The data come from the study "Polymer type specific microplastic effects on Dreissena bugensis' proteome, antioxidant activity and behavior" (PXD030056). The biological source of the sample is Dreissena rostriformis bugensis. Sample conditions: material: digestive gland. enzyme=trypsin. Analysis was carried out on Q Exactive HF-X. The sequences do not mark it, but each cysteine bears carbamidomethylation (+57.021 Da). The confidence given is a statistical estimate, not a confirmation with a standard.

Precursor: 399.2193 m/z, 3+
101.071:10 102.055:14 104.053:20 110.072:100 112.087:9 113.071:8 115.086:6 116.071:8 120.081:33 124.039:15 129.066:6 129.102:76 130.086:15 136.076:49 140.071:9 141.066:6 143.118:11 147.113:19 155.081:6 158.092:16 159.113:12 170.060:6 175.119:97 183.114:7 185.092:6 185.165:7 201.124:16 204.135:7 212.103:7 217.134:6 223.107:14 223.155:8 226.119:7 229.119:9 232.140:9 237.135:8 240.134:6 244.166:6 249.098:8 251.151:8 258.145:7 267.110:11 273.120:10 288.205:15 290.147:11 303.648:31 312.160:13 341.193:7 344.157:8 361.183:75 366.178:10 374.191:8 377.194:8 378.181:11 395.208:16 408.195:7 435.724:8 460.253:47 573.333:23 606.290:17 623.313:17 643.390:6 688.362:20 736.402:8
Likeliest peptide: KEHIDLVADR - 0.99
Matched intensity: 58%
Protein match: Tubulin alpha chain (DPMN_057971, A0A9D4HCW2)
Measured neutral mass: 1194.636 Da
Specificity: one end was not made by the enzyme
Explained peaks: 175.119 -> y1; 290.147 -> y2; 361.183 -> y3; 460.253 -> y4; 573.333 -> y5; 688.362 -> y6; 258.145 -> b2; 395.208 -> b3; 623.313 -> b5; 312.160 -> b5^2; 736.402 -> b6; 158.092 -> y1-NH3; 273.120 -> y2-NH3; 344.157 -> y3-NH3; 240.134 -> b2-H2O; 377.194 -> b3-H2O; 378.181 -> b3-NH3; 606.290 -> b5-NH3; 303.648 -> b5-NH3^2; 201.124 -> ID-CO internal; 223.155 -> HI-CO internal; 229.119 -> ID internal; 249.098 -> EH-H2O internal; 251.151 -> HI internal; 267.110 -> EH internal; 366.178 -> HID internal; 102.055 -> immonium E; 110.072 -> immonium H; 112.087 -> immonium R-NH3